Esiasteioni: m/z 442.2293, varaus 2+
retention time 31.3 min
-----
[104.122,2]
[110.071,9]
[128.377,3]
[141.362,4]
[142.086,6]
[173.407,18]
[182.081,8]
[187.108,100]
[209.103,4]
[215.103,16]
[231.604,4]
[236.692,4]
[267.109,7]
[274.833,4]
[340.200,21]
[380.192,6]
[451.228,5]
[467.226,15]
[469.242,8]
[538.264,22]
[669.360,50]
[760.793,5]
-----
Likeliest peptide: DVSLEHAL
Match probability: 65%
Peak identities:
ion	m/z
a2	187.108
y6	669.360
y3	340.200
b2	215.103
SLEH internal	467.226
imm(H)	110.071
y4	469.242
EH internal	267.109
LEH internal	380.192
y4-H2O	451.228
HA internal	209.103

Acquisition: Taxonomy: Ferrimicrobium acidiphilum DSM 19497. Conditions of this sample: strain: DSM 19497; material: cells. The proteins were cleaved with trypsin. Instrument: Orbitrap Fusion, HCD.